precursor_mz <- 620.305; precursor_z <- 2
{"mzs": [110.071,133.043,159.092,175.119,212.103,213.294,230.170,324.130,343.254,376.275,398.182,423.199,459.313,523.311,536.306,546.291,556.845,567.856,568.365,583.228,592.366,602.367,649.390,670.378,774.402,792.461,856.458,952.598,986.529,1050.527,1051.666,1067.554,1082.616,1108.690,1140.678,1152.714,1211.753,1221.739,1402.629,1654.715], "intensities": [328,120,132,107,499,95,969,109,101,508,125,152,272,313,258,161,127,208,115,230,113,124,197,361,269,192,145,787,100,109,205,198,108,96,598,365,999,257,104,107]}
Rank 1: GDPNWFM(+15.99)K(+229.16)
Match confidence: very strong, 99%
Runners-up: none
Molecular formula: C54[13C]4H83N12[15N]O15S; Calculated mass: 1238.5957 Da; Share of listed intensity explained: 31%; Bond coverage: 5 of 7; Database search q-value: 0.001; Protein: Transgelin (TAGLN, Q01995); Residues: 147-154; Organism: Homo sapiens; Stretches of unproven order: G1-D2, P3-N4
Interpreted peaks:
mz,ion
230.17,cleaved tag
376.28,y1
670.38,y3
523.31,y2
459.31,y2-CH4SO
1067.55,y6
792.46,y4-CH4SO
856.46,y4
159.09,immonium W
1050.53,y6-NH3

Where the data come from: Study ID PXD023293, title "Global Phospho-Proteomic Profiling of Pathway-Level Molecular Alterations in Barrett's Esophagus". Organism(s): Homo sapiens. Sample conditions: material: esophageal biopsy; multiplexed: Barrett's esophagus, paired adjacent normal and non-Barrett's control biopsies. The protease used was trypsin. For these measurements the instrument was Q Exactive HF-X. The software merged each recognised isotope cluster into one peak at charge 1.